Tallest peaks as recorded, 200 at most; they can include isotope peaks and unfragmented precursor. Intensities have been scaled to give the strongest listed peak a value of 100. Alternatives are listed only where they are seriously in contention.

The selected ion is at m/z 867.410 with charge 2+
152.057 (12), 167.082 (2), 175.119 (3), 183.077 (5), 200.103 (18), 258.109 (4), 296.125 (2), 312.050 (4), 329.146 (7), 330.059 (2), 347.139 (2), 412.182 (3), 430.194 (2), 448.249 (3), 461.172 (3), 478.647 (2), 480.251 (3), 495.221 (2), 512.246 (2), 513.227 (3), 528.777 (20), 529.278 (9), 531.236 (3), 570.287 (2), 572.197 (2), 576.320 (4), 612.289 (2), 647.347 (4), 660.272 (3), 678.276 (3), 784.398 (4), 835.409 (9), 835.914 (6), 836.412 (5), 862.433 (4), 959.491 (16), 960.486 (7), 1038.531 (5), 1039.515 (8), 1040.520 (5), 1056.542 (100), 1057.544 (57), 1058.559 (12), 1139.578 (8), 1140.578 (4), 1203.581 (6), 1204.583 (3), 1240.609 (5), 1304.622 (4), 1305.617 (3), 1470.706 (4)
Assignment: AQETTM[Oxidation]PPSQAQTTAR [firm, 99%]
Mods: oxidation on M6
Molecular formula: C69H116N22O28S
Monoisotopic mass: 1732.8050 Da
Share of listed intensity explained: 84%
From protein: Acyl-CoA hydratase (paaG, Q1LIJ1)
Observed mass: 1732.805 Da
Identified fragments: {"175.119": "y1", "448.249": "y4", "647.347": "y6", "862.433": "y8", "959.491": "y9", "480.251": "y9^2+", "1056.542": "y10", "528.777": "y10^2+", "1203.581": "y11", "1304.622": "y12", "200.103": "b2", "329.146": "b3", "430.194": "b4", "531.236": "b5", "678.276": "b6", "1038.531": "y10-H2O", "1039.515": "y10-NH3", "1139.578": "y11-CH4SO", "183.077": "b2-NH3", "412.182": "b4-H2O", "513.227": "b5-H2O", "660.272": "b6-H2O", "835.409": "precursor-CH4SO^2+", "258.109": "QE internal", "512.246": "PSQAQ internal", "529.278": "y10^2+ 13C", "835.914": "precursor-CH4SO^2+ 13C", "836.412": "precursor-CH4SO^2+ 13C2", "960.486": "y9 13C", "1040.520": "y10-NH3 13C", "1057.544": "y10 13C", "1140.578": "y11-CH4SO 13C", "1204.583": "y11 13C", "1305.617": "y12 13C"}

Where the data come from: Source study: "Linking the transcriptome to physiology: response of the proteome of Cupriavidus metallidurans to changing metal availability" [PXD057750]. organism=Cupriavidus metallidurans CH34. Sample details: medium: Tris-buffered mineral salt medium with sodium gluconate. Cleavage enzyme: trypsin. Mass spectrometer Orbitrap Exploris 480, fragmentation HCD.